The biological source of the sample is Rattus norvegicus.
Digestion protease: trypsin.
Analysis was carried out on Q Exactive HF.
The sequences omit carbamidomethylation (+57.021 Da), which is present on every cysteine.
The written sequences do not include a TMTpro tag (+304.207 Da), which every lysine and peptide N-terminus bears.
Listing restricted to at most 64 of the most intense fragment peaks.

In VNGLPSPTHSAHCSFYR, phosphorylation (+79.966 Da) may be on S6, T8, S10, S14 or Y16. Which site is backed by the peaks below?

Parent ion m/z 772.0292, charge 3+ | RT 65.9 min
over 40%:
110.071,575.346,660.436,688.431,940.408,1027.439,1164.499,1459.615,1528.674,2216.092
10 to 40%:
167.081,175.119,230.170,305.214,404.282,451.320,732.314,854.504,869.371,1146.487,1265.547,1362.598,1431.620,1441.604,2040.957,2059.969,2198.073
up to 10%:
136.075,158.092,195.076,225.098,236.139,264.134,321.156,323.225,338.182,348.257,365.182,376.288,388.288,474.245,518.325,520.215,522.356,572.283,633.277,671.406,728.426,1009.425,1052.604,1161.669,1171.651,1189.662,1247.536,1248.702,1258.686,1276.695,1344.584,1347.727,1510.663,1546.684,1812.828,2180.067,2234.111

S6 is the site: VNGLPS(ph)PTHSAHCSFYR. Putting the modification on S6 matches y10(2+) at 633.277, y10 at 1265.547 and y11 at 1362.598; putting it on T8 does not. y8 at 1027.439, y9 at 1164.499 and y11 at 1362.598 will fit S6 but will not fit S10. Ion(s) y7 at 940.408, y8 at 1027.439 and y9 at 1164.499: match for S6, no match for S14.

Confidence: very strong
What each peak is: 110.07 [imm H], 136.08 [imm Y], 158.09 [y1-NH3], 175.12 [y1], 225.10 [int HS], 305.21 [intact tag], 321.16 [y2-NH3], 338.18 [y2], 376.29 [a1], 404.28 [b1], 518.33 [b2], 572.28 [y4], 575.35 [b3], 633.28 [y10(2+)], 660.44 [a4], 671.41 [b4-NH3], 688.43 [b4], 732.31 [y5], 854.50 [b6-H3PO4], 869.37 [y6], 940.41 [y7], 1009.43 [y8-H2O], 1027.44 [y8], 1052.60 [b8-H3PO4], 1146.49 [y9-H2O], 1164.50 [y9], 1189.66 [b9-H3PO4], 1247.54 [y10-H2O], 1265.55 [y10], 1276.70 [b10-H3PO4], 1344.58 [y11-H2O], 1347.73 [b11-H3PO4], 1362.60 [y11], 1431.62 [y12-H3PO4], 1528.67 [y13-H3PO4]